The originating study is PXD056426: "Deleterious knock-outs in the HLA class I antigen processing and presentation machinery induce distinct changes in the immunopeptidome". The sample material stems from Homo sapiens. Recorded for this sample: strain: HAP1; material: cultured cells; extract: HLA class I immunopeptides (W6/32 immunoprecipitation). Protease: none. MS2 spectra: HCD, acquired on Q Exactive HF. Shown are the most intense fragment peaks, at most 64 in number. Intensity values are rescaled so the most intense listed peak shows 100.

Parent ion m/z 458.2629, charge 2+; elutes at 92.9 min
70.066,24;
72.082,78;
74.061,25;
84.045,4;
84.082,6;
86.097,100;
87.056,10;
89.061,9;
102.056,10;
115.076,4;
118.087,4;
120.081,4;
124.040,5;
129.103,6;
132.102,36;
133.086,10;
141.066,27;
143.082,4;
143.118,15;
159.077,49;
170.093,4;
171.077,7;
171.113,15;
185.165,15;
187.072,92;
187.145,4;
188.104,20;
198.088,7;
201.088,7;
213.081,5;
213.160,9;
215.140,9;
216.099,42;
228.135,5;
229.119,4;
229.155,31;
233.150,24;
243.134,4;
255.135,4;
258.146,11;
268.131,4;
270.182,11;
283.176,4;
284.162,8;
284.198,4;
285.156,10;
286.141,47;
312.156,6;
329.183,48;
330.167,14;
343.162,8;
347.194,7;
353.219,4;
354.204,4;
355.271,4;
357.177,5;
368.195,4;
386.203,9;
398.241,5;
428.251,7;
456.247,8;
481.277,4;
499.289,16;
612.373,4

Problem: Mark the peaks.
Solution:
132.10 y1 +L
233.15 y2 +T
347.19 y3 +N
187.07 b2 +GE
286.14 b3 +V
456.25 b5 +IG
215.14 y2-H2O
329.18 y3-H2O
330.17 y3-NH3
499.29 y5-H2O
612.37 y6-H2O
268.13 b3-H2O
159.08 a2
258.15 a3
428.25 a5
143.12 int. IG-CO
171.11 int. IG
185.17 int. VI-CO
188.10 int. NT-CO
198.09 int. NT-H2O
213.16 int. VI
216.10 int. NT
228.14 int. IN
229.12 int. EV
270.18 int. VIG
284.20 int. IGI
285.16 int. GIN
386.20 int. GINT
398.24 int. IGIN
72.08 immonium V
74.06 immonium T
84.05 immonium E-H2O
86.10 immonium L/I
87.06 immonium N
102.06 immonium E

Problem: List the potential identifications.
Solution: GEVIGINTL
Match probability: 0.99

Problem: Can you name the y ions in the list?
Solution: y1, y2 and y3.

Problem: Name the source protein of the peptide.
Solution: Serine protease HTRA3 (HTRA3, P83110), residues 314 to 322 (shared; other genes: 1).

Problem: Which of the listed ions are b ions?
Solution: b2, b3 and b5.